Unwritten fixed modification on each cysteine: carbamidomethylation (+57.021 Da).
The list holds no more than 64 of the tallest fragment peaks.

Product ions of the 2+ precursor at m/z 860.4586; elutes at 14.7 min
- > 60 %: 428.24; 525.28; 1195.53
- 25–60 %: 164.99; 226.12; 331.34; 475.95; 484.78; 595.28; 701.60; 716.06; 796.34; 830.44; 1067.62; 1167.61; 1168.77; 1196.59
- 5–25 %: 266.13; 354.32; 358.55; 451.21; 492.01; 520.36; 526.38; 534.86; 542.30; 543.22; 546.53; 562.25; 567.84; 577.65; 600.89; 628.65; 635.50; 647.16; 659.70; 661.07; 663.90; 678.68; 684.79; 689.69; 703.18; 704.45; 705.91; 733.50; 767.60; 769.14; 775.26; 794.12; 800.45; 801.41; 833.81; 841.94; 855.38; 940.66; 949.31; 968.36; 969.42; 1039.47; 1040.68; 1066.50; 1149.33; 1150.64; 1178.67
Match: RGTHTTVSQVQPPPSK, 99%
Chemical formula: C73H122N24O24
Calculated mass: 1718.9064 Da
Mass error: -2.2 ppm
Matched intensity: 35%
Protein: NCK-interacting protein with SH3 domain (NCKIPSD, Q9NZQ3)
Protein positions: 249-264
Residues the ladder does not order: R1-T5, V7-Q9, P14-K16
Interpreted peaks: y3 331.34 | y4 428.24 | y5 525.28 | y10 1066.50 | y11 1167.61 | b9 968.36 | b10 1067.62 | b11 1195.53 | y11-NH3 1150.64 | b11-NH3 1178.67 | y5 isotope 526.38 | y11 isotope 1168.77 | b11 isotope 1196.59

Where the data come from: The biological source of the sample is Homo sapiens. Sample conditions: run type: fraction series; strain: HCCLM3; material: cultured cells; health: hepatocellular carcinoma; medium: DMEM with 10% fetal bovine serum; extract: whole-cell lysate tryptic peptides, high-pH reversed-phase fractionated; fraction: 4. The enzyme used for digestion was trypsin. Which instrument and fragmentation? Q Exactive HF and HCD. The fragment scans are low resolution (about ±0.5 m/z).